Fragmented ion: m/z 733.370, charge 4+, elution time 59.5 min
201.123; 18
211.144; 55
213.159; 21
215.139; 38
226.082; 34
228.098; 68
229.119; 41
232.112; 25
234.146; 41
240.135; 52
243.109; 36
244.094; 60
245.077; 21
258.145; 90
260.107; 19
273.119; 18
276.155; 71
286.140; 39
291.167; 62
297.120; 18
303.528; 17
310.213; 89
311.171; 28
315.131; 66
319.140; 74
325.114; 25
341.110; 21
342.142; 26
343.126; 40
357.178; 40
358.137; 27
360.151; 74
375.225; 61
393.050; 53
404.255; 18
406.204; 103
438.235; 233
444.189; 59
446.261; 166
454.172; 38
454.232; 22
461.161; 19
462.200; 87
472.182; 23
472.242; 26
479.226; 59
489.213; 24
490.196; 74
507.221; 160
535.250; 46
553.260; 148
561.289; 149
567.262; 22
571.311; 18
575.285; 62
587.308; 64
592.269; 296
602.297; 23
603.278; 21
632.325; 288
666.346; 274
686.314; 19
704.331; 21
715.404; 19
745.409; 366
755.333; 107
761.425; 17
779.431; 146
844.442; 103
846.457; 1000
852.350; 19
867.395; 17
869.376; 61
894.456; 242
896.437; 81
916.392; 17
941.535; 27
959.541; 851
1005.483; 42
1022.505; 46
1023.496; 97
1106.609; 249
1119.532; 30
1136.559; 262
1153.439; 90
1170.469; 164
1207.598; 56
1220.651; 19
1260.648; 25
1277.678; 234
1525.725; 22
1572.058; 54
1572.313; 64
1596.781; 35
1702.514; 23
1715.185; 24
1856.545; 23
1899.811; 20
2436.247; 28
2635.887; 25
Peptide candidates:
1. AKPLVHDFKDETDNLANQDILDFGSK | 90%
Mods: none
Monoisotopic mass: 2929.4458 Da
Cleavages seen: 11 of 25
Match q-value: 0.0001
Observed mass: 2929.451 Da
Peak annotations:
mz,ion
632.33,b11-NH3++
666.35,y6
1136.56,y10
894.46,y8
438.24,y4
553.26,y5
779.43,y7
310.21,internal PLV
291.17,y3
1207.60,y11
535.25,y5-H2O
1022.51,y9
1005.48,y9-NH3
234.15,y2
357.18,internal QDI
1119.53,y10-NH3
358.14,internal NQD
761.43,b7

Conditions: Taxon: Schistosoma mansoni. The sample: material: esophageal fragment; time: adult, 45 days after mouse infection. Proteolysis was carried out with trypsin.